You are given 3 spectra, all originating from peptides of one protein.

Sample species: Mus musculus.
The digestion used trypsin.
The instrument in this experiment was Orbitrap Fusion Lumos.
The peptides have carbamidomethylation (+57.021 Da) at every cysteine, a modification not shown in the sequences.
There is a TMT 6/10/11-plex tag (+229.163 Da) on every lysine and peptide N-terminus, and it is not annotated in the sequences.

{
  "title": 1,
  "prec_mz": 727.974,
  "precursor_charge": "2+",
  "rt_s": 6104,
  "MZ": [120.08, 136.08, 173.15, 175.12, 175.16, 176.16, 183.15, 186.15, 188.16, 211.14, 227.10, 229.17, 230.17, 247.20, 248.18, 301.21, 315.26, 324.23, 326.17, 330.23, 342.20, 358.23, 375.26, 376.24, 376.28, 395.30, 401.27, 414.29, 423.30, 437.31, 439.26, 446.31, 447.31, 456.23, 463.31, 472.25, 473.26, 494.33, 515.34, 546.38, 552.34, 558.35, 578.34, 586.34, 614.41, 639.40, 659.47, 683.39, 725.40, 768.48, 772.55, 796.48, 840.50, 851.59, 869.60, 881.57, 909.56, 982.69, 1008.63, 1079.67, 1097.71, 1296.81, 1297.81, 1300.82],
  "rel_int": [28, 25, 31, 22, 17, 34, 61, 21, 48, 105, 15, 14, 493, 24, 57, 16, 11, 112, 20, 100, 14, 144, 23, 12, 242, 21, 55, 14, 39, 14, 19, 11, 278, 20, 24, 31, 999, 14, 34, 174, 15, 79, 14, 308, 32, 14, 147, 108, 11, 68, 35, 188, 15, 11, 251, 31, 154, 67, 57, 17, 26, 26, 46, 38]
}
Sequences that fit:
1. QDLPILVAK | 99%
Annotation: 183.15 internal LP-CO, 211.14 internal LP, 230.17 intact tag, 324.23 internal LPI, 326.17 internal DLP, 330.23 y_4++, 358.23 b_1, 376.28 y_1, 423.30 internal PILV, 437.31 internal LPIL, 439.26 internal DLPI, 447.31 y_2, 456.23 b_2-NH3, 473.26 b_2, 494.33 internal PILVA, 546.38 y_3, 558.35 a_3, 586.34 b_3, 659.47 y_4, 683.39 b_4, 768.48 a_5, 772.55 y_5, 796.48 b_5, 869.60 y_6, 881.57 a_6, 909.56 b_6, 982.69 y_7, 1008.63 b_7, 1079.67 b_8, 1097.71 y_8
Apparently also in the isolation window: ALTVPELTQQM(+15.99)FDSK (3+), giving 414.29 b_2, 463.31 y_2, 515.34 b_3, 578.34 y_3, 614.41 b_4, 725.40 y_4, 840.50 b_6

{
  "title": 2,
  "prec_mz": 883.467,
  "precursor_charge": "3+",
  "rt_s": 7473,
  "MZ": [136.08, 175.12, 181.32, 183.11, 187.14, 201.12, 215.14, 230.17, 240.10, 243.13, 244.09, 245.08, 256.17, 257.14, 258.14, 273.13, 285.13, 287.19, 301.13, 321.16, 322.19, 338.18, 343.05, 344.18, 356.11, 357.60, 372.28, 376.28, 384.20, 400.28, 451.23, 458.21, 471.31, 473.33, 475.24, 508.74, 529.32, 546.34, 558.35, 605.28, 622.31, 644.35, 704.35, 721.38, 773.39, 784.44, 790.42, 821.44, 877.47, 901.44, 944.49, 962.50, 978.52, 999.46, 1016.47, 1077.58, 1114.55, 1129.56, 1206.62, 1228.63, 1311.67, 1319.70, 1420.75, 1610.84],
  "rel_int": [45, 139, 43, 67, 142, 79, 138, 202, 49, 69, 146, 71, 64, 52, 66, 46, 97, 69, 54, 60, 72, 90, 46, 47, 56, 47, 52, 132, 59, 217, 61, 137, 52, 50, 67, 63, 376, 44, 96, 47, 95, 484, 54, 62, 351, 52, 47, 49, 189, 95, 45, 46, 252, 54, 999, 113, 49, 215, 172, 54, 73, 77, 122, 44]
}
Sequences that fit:
1. GIEDEQDLVTLEVTGVVFHYR | 99%
Annotation: 136.08 imm. Y, 175.12 y_1, 183.11 internal VT-H2O, 187.14 internal TL-CO, 201.12 internal VT, 215.14 internal TL, 230.17 intact tag, 243.13 internal IE, 244.09 internal QD, 245.08 internal ED, 256.17 internal GVV, 257.14 internal FH-CO, 258.14 internal VTG, 273.13 internal HY-CO, 285.13 internal FH, 287.19 b_1, 301.13 internal HY, 321.16 y_2-NH3, 338.18 y_2, 344.18 internal TLE, 372.28 a_2, 384.20 internal VFH, 400.28 b_2, 458.21 y_3-NH3, 475.24 y_3, 529.32 b_3, 605.28 y_4-NH3, 622.31 y_4, 644.35 b_4, 704.35 y_5-NH3, 721.38 y_5, 773.39 b_5, 877.47 y_7, 901.44 b_6, 978.52 y_8, 1016.47 b_7, 1077.58 y_9, 1129.56 b_8, 1206.62 y_10, 1228.63 b_9, 1311.67 b_10-H2O, 1319.70 y_11, 1420.75 y_12

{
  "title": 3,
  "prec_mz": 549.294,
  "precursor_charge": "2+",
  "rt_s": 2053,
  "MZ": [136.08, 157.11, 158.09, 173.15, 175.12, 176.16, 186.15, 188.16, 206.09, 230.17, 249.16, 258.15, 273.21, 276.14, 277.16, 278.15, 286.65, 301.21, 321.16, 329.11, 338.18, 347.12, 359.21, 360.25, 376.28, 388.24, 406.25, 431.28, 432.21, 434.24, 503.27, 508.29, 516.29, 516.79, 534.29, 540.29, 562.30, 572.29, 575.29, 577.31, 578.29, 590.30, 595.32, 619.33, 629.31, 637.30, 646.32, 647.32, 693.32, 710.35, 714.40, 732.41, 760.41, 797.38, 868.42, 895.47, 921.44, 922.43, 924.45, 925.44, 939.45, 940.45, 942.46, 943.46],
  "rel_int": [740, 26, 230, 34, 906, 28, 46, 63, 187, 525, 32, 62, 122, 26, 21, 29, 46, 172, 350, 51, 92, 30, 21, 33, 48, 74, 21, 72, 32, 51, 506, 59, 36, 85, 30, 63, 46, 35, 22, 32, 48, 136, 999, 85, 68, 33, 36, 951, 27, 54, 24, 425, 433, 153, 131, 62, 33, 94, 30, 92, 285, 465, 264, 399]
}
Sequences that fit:
1. ASDSGLYR | 99%
Annotation: 136.08 imm. Y, 157.11 y_1-H2O, 158.09 y_1-NH3, 175.12 y_1, 230.17 intact tag, 249.16 internal LY-CO, 258.15 internal SGL, 273.21 a_1, 277.16 internal LY, 301.21 b_1, 321.16 y_2-NH3, 338.18 y_2, 347.12 internal SDSG, 360.25 a_2, 388.24 b_2, 434.24 y_3-NH3, 503.27 b_3, 508.29 y_4, 540.29 precursor-H2O++, 562.30 a_4, 572.29 b_4-H2O, 577.31 y_5-H2O, 578.29 y_5-NH3, 590.30 b_4, 595.32 y_5, 619.33 a_5, 629.31 b_5-H2O, 647.32 b_5, 693.32 y_6-NH3, 710.35 y_6, 732.41 a_6, 760.41 b_6, 797.38 y_7

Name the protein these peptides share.
Neurocan core protein (Ncan, P55066).

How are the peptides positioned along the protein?
QDLPILVAK (88-96), ASDSGLYR (131-138), GIEDEQDLVTLEVTGVVFHYR (144-164).

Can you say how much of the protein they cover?
38 of 1268 residues; coverage 3%.